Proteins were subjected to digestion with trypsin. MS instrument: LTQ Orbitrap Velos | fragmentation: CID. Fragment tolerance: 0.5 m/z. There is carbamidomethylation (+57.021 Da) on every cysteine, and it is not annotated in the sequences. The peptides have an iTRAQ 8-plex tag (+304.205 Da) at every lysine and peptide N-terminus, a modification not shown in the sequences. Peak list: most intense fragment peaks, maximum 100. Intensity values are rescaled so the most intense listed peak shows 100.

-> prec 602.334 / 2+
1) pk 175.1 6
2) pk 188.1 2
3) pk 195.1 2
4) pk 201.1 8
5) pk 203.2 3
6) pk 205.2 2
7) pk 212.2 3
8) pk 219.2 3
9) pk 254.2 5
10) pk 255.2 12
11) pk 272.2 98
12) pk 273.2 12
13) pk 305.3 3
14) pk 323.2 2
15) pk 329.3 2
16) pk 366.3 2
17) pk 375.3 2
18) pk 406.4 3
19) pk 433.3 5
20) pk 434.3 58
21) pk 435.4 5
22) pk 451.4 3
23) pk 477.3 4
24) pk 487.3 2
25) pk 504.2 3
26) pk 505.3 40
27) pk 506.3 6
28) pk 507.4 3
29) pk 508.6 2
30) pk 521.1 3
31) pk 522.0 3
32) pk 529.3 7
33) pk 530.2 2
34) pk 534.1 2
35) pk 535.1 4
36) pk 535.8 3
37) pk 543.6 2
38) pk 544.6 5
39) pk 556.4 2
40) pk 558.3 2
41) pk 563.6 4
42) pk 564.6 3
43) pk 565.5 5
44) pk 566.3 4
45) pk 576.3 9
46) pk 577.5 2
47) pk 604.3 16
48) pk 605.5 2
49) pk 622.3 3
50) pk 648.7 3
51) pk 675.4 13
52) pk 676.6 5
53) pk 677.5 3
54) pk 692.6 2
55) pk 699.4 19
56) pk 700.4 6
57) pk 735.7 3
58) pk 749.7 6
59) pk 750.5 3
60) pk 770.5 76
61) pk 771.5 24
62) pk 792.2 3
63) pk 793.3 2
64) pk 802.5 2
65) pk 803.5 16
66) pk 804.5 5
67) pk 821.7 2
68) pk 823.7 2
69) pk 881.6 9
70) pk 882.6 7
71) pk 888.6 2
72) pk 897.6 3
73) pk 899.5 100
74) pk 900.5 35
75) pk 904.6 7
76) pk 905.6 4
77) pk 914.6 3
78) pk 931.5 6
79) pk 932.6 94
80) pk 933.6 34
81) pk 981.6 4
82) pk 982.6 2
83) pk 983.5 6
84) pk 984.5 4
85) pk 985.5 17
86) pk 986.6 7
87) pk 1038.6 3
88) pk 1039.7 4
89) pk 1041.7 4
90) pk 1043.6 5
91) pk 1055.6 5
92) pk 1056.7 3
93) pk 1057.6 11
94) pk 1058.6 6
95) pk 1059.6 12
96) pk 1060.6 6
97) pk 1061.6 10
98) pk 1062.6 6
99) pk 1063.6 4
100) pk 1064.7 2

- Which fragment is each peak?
  y1 +R: 175.1
y2 +P: 272.2
y4 +QE: 529.3
y6 +VA: 699.4
y7 +A: 770.5
b1 +E: 434.3
b2 +A: 505.3
b3 +V: 604.3
b4 +A: 675.4
b5 +Q: 803.5
b6 +E: 932.6
y2-H2O: 254.2
y2-NH3: 255.2
b2-H2O: 487.3
b6-H2O: 914.6
a1: 406.4
a2: 477.3
a3: 576.3
b1 M+1: 435.4
b2 M+1: 506.3
y4 M+1: 530.2
b3 M+1: 605.5
b4 M+1: 676.6
y6 M+1: 700.4
y7 M+1: 771.5
b5 M+1: 804.5
b6 M+1: 933.6

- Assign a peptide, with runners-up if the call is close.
  EAVAQEPR (confidence 99%)

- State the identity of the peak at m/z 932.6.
  The peak at m/z 932.6 comes from b6, that is, the first 6 residues (EAVAQE), charge 1+.

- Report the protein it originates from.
  Islet cell autoantigen 1 (Ica1, Q63054, Rattus norvegicus), residues 291 to 298.

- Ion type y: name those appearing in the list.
  y1, y2, y4, y6 and y7.

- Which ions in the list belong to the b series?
  b1, b2, b3, b4, b5 and b6.